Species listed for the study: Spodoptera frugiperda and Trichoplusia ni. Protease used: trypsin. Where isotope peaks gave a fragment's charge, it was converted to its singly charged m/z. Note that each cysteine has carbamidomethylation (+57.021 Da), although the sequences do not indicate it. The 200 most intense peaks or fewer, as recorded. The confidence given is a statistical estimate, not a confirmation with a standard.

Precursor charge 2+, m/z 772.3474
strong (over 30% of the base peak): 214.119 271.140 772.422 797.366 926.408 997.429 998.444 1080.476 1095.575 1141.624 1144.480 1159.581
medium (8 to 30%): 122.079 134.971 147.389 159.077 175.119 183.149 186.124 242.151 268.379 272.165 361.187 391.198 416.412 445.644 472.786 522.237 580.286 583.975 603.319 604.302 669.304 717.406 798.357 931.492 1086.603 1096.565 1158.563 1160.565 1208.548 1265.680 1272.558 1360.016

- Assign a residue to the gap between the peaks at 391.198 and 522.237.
  Gap 131.039: methionine (M), residue mass 131.040.

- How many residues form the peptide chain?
  13 residues in total.

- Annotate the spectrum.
  - 159.077: b(2)
- 175.119: y(1)
- 272.165: b(3)
- 391.198: y(3)
- 522.237: y(4)
- 669.304: y(5)
- 797.366: y(6)
- 926.408: y(7)
- 1144.480: y(9)
- 1208.548: y(10)-64

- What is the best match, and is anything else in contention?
  #1 SALQM[Oxidation]AEQFMSER, 0.99